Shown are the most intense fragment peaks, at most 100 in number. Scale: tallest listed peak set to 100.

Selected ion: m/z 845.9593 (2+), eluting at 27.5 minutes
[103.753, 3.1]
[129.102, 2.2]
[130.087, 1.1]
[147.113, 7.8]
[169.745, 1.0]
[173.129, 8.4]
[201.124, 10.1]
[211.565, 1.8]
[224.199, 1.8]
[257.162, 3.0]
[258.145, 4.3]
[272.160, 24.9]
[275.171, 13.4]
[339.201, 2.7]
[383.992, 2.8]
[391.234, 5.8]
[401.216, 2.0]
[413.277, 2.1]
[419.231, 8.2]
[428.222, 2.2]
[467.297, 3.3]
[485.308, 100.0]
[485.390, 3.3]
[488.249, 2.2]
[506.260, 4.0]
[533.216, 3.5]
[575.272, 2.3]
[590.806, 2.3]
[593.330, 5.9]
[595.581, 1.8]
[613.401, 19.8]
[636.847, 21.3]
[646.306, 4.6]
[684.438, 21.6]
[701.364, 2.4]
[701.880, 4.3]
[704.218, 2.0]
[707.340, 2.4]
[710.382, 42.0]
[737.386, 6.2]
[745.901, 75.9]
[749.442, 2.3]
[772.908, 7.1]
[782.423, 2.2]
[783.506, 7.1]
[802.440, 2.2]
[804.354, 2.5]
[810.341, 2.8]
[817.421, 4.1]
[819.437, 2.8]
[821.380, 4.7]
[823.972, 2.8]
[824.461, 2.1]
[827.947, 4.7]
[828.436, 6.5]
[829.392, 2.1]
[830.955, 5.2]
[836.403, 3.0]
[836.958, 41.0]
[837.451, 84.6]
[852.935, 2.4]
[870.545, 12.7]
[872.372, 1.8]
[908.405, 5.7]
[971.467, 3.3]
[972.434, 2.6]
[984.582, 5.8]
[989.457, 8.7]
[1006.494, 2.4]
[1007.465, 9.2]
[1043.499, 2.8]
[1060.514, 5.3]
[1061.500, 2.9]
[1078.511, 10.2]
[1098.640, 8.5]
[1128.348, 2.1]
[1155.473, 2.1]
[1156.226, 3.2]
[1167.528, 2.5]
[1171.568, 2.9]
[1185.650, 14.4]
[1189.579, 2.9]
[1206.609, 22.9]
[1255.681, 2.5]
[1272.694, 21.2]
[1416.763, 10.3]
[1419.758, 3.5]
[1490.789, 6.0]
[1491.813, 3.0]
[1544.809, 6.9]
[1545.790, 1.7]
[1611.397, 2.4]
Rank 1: SIAFSSNNSVAKPIQK (very strong, 99%)
Elemental formula: C74H123N21O24 | Theoretical neutral mass: 1689.9050 Da | Mass error: -0.6 ppm | Matched intensity: 87% | Bond coverage: 14 of 15 | Observed mass: 1689.904 Da | Stretches of unproven order: P13-I14
Peak labels: y1 = 147.113 | y2 = 275.171 | y4 = 485.308 | y5 = 613.401 | y6 = 684.438 | y7 = 783.506 | y8 = 870.545 | y9 = 984.582 | y10 = 1098.640 | y11 = 1185.650 | y11^2 = 593.330 | y12 = 1272.694 | y12^2 = 636.847 | y13 = 1419.758 | y13^2 = 710.382 | y14 = 1490.789 | y14^2 = 745.901 | y15^2 = 802.440 | b2 = 201.124 | b3 = 272.160 | b4 = 419.231 | b5 = 506.260 | b7 = 707.340 | b8 = 821.380 | b9 = 908.405 | b10 = 1007.465 | b11 = 1078.511 | b12 = 1206.609 | b14 = 1416.763 | b15 = 1544.809 | b15^2 = 772.908 | y1-H2O = 129.102 | y1-NH3 = 130.087 | y2-H2O = 257.162 | y2-NH3 = 258.145 | y4-H2O = 467.297 | y12-NH3 = 1255.681 | y13-NH3^2 = 701.880 | y14-NH3^2 = 737.386 | b4-H2O = 401.216 | b5-H2O = 488.249 | b6-H2O = 575.272 | b8-NH3 = 804.354 | b10-H2O = 989.457 | b11-H2O = 1060.514 | b11-NH3 = 1061.500 | b12-NH3 = 1189.579 | a2 = 173.129 | a4 = 391.234 | p-H2O^2 = 836.958 | p-NH3^2 = 837.451 | internal PIQ = 339.201

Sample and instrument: Sample conditions: run type: standard. Frag. method: HCD. No biological sample was used; the peptides were synthesised.